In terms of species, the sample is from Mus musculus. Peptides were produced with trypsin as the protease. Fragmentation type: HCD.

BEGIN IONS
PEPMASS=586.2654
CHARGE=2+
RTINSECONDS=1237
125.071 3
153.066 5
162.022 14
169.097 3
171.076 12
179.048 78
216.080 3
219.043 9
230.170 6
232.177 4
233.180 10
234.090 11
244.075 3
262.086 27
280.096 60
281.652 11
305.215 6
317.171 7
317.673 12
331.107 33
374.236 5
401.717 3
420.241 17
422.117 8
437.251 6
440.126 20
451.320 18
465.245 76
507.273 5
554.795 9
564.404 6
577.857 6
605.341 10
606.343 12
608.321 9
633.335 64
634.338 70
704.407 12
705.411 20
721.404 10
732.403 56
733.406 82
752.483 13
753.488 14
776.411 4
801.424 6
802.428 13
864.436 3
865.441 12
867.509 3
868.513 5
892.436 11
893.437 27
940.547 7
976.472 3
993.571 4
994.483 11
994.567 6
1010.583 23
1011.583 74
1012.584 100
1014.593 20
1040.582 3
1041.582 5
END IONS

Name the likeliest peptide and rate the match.
#1 [+304.2071]-C[+57.0215]PAVC[+57.0215]TC[+57.0215]	very strong

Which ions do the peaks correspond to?
179.048 y1 | 262.086 y2-H2O | 280.096 y2 | 305.215 cleaved tag | 422.117 y3-H2O | 437.251 a1 | 440.126 y3 | 465.245 b1 | 605.341 a3 | 633.335 b3 | 704.407 a4 | 732.403 b4 | 864.436 a5 | 892.436 b5